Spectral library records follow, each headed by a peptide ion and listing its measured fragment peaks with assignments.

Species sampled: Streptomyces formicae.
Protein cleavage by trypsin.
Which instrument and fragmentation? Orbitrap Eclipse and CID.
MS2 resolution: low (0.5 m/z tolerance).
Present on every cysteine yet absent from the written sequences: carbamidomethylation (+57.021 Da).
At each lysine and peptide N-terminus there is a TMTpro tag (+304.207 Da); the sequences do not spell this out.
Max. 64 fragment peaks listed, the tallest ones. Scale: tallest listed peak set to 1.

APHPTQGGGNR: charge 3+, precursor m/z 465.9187
171.1 = 0.01
199.1 = 0.02
291.6 = 0.08
292.1 = 0.02
305.6 = 0.17 b3²⁺
306.1 = 0.04
309.1 = 0.01
327.2 = 0.01
343.2 = 0.01
350.2 = 0.01
376.2 = 0.10 b1
384.7 = 0.16 y8-H2O²⁺
385.2 = 0.07
385.7 = 0.02
393.7 = 0.73 y8²⁺
394.2 = 0.15
394.7 = 0.02
395.2 = 0.01
395.8 = 0.08
403.2 = 0.02 y4
404.7 = 0.07 b5²⁺
405.2 = 0.02
430.9 = 0.03
444.2 = 0.05
444.7 = 0.02
447.9 = 0.06
448.8 = 0.02
449.2 = 0.02
451.3 = 0.03
454.2 = 0.07
454.6 = 0.02
457.0 = 0.02
458.2 = 0.07
458.7 = 0.05
460.0 = 1.00
473.3 = 0.07 b2
480.2 = 0.08
481.2 = 0.03
497.2 = 0.02
510.6 = 0.01
526.7 = 0.01
571.3 = 0.02
582.4 = 0.04 a3
583.3 = 0.02
588.3 = 0.13 y6
589.3 = 0.04 y6 iso1
602.7 = 0.01
609.4 = 0.02
610.4 = 0.59 b3
611.4 = 0.20
617.7 = 0.01
618.3 = 0.02
618.7 = 0.01
619.2 = 0.02
619.7 = 0.03
620.3 = 0.06
620.8 = 0.04
621.2 = 0.03
689.3 = 0.07 y7
690.3 = 0.02 y7 iso1
699.3 = 0.03
768.4 = 0.01
786.3 = 0.17 y8
787.4 = 0.05 y8 iso1
How sure: 0.99

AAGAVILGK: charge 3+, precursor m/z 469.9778
173.1 = 0.02
227.0 = 0.01
251.1 = 0.01
252.2 = 0.02
270.0 = 0.02
272.2 = 0.03
274.0 = 0.02
288.2 = 0.02
311.2 = 0.06 y3²⁺
323.1 = 0.03
336.1 = 0.06
338.0 = 0.04
355.1 = 0.04
356.0 = 0.10
367.7 = 0.04 y4²⁺
370.0 = 0.03
372.1 = 0.04
380.1 = 0.05
381.1 = 0.02
388.3 = 0.03
390.0 = 0.03
393.8 = 0.03
394.3 = 0.48 b6²⁺
394.8 = 0.14
396.2 = 0.10
396.8 = 0.02
398.0 = 0.06
399.1 = 0.03
406.1 = 0.04
407.1 = 0.04
409.2 = 0.06
424.1 = 0.14
426.1 = 0.08
434.3 = 0.15 y1-NH3
435.2 = 0.06 y1-NH3 iso1
442.1 = 0.05
450.1 = 0.10
450.4 = 0.05
450.8 = 1.00 b7²⁺
451.3 = 0.48 y1
451.9 = 0.74
452.3 = 0.52
453.3 = 0.14
460.7 = 0.27
461.2 = 0.23
479.3 = 0.07 b8²⁺
488.0 = 0.40
505.5 = 0.01
506.0 = 0.03
507.4 = 0.01
508.3 = 0.73 y2
509.3 = 0.13 y2 iso1
566.2 = 0.02
575.3 = 0.01
611.9 = 0.01
621.4 = 0.09 y3
622.5 = 0.02 y3 iso1
651.2 = 0.02
674.4 = 0.07 b5
675.5 = 0.03 b5 iso1
766.3 = 0.09
767.3 = 0.04
787.4 = 0.07 b6
788.5 = 0.01 b6 iso1
How sure: 0.95

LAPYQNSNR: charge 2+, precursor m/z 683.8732
305.3 = 0.06
323.3 = 0.28
340.9 = 0.10
355.1 = 0.07
390.3 = 0.11 a1
418.3 = 0.50 b1
429.1 = 0.19
468.3 = 0.23
489.3 = 0.58 b2
490.2 = 0.05
569.3 = 0.53
574.2 = 0.05
581.1 = 0.05
584.2 = 0.04
631.2 = 0.10
640.4 = 0.06
645.7 = 0.05
648.6 = 0.11
649.0 = 0.06
652.2 = 0.09
653.3 = 0.06
657.1 = 0.13
657.6 = 0.18
659.8 = 0.06
662.4 = 1.00
663.0 = 0.24
663.6 = 0.06
665.9 = 0.37
666.7 = 0.18
671.5 = 0.07
672.0 = 0.08
672.6 = 0.07
674.8 = 0.36 precursor-H2O²⁺
675.4 = 0.40
701.5 = 0.06
701.8 = 0.05
749.4 = 0.05 b4
749.8 = 0.04
861.4 = 0.04 y7-NH3
877.5 = 0.08 b5
878.4 = 0.71 y7
879.4 = 0.12 y7 iso1
932.3 = 0.05 y8-NH3
949.4 = 0.73 y8
950.3 = 0.08 y8 iso1
991.6 = 0.09 b6
1026.6 = 0.42
1044.6 = 0.04
1062.6 = 0.09
1078.6 = 0.05 b7
1135.6 = 0.08
1137.4 = 0.08
1192.5 = 0.16 b8
1205.6 = 0.05
1206.6 = 0.73
1207.5 = 0.31
1208.5 = 0.21
1209.6 = 0.91
1210.6 = 0.50
1211.6 = 0.20
1212.1 = 0.06
1212.7 = 0.19
1213.4 = 0.05
1237.6 = 0.06
How sure: 0.95

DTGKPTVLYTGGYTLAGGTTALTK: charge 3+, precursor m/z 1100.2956
451.3 = 0.19 y1
552.4 = 0.32 y2
654.4 = 0.13 b7²⁺
654.9 = 0.16
665.4 = 0.29 y3
711.4 = 0.14 b8²⁺
736.5 = 0.29 y4
792.5 = 0.16 b9²⁺
837.6 = 0.29 y5
838.6 = 0.15 y5 iso1
843.0 = 0.22 b10²⁺
900.0 = 0.17 b12²⁺
900.5 = 0.16
938.6 = 0.22 y6
968.0 = 0.13
981.6 = 0.28
982.0 = 0.44 b13²⁺
982.5 = 0.20
995.6 = 0.27 y7
996.6 = 0.14
1010.6 = 0.31 b4
1011.5 = 0.14 b4 iso1
1023.5 = 0.51
1032.0 = 0.48
1032.5 = 0.58 b14²⁺
1033.0 = 0.25
1052.7 = 0.91 y8
1053.6 = 0.46 y8 iso1
1079.6 = 0.27
1080.1 = 0.77
1080.7 = 0.18
1088.7 = 0.16 b15²⁺
1123.6 = 0.48 y9
1124.1 = 0.39
1124.6 = 1.00 b16²⁺
1125.1 = 0.41
1152.6 = 0.22
1153.1 = 0.41 b17²⁺
1153.6 = 0.14
1181.6 = 0.24 b18²⁺
1231.7 = 0.17
1232.2 = 0.29 b19²⁺
1232.8 = 0.15
1236.8 = 0.18 y10
1237.7 = 0.23
1273.6 = 0.19
1274.2 = 0.14
1282.7 = 0.22 b20²⁺
1307.8 = 0.14 b7
1308.6 = 0.14
1309.2 = 0.31
1317.7 = 0.22 b21²⁺
1318.2 = 0.31
1318.8 = 0.14
1337.8 = 0.21 y11
1338.8 = 0.19 y11 iso1
1374.7 = 0.68 b22²⁺
1375.2 = 0.33
1425.3 = 0.31 b23²⁺
1425.7 = 0.23
1440.8 = 0.15
1572.3 = 0.22
1572.8 = 0.52
1573.4 = 0.42
How sure: 0.99